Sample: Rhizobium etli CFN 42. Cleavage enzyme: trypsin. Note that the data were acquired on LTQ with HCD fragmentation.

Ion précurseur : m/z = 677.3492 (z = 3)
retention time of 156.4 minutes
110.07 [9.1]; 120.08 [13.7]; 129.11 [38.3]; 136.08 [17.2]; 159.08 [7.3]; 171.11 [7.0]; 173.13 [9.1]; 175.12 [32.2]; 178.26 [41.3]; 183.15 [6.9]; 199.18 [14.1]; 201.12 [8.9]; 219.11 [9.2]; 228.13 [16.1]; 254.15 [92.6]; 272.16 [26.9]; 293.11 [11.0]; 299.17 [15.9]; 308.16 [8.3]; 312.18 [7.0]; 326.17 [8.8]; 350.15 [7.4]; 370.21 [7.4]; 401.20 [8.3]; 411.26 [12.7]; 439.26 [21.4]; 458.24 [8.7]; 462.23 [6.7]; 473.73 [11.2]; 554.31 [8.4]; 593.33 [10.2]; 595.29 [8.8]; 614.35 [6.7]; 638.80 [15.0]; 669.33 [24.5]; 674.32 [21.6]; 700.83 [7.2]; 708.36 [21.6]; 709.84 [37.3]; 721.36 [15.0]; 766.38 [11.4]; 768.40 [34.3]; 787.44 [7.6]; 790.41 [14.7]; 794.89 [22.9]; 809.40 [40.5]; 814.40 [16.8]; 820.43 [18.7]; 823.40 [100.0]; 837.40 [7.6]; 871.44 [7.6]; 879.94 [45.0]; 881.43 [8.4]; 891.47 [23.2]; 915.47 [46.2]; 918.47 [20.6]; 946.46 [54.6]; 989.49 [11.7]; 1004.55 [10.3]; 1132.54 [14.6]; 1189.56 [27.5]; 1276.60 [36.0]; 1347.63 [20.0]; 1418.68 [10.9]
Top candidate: ASILGGLAASGWHTSAMLMR
How sure: near certain
Next best: none in contention
Mass error: +1.0 ppm
Cleavages seen: 14 of 19
Protein's organism: Rhizobium etli
Measured neutral mass: 2029.026 Da
Matched peaks:
110.07 [9.1] [imm H]; 120.08 [13.7] [unknown]; 129.11 [38.3] [unknown]; 136.08 [17.2] [unknown]; 159.08 [7.3] [b2]; 171.11 [7.0] [int LG]; 173.13 [9.1] [int SI-CO]; 175.12 [32.2] [y1]; 178.26 [41.3] [unknown]; 183.15 [6.9] [unknown]; 199.18 [14.1] [unknown]; 201.12 [8.9] [int SI]; 219.11 [9.2] [unknown]; 228.13 [16.1] [int LGG]; 254.15 [92.6] [b3-H2O]; 272.16 [26.9] [b3]; 293.11 [11.0] [unknown]; 299.17 [15.9] [int GGLA]; 308.16 [8.3] [unknown]; 312.18 [7.0] [unknown]; 326.17 [8.8] [unknown]; 350.15 [7.4] [unknown]; 370.21 [7.4] [unknown]; 401.20 [8.3] [unknown]; 411.26 [12.7] [unknown]; 439.26 [21.4] [unknown]; 458.24 [8.7] [unknown]; 462.23 [6.7] [unknown]; 473.73 [11.2] [y8++]; 554.31 [8.4] [unknown]; 593.33 [10.2] [unknown]; 595.29 [8.8] [y10++]; 614.35 [6.7] [unknown]; 638.80 [15.0] [y11++]; 669.33 [24.5] [unknown]; 674.32 [21.6] [y12++]; 700.83 [7.2] [y13-H2O++]; 708.36 [21.6] [y6]; 709.84 [37.3] [y13++]; 721.36 [15.0] [unknown]; 766.38 [11.4] [y14++]; 768.40 [34.3] [unknown]; 787.44 [7.6] [unknown]; 790.41 [14.7] [unknown]; 794.89 [22.9] [y15++]; 809.40 [40.5] [y7]; 814.40 [16.8] [y16-H2O++]; 820.43 [18.7] [unknown]; 823.40 [100.0] [y16++]; 837.40 [7.6] [unknown]; 871.44 [7.6] [y17-NH3++]; 879.94 [45.0] [y17++]; 881.43 [8.4] [unknown]; 891.47 [23.2] [unknown]; 915.47 [46.2] [unknown]; 918.47 [20.6] [unknown]; 946.46 [54.6] [y8]; 989.49 [11.7] [unknown]; 1004.55 [10.3] [unknown]; 1132.54 [14.6] [y9]; 1189.56 [27.5] [y10]; 1276.60 [36.0] [y11]; 1347.63 [20.0] [y12]; 1418.68 [10.9] [y13]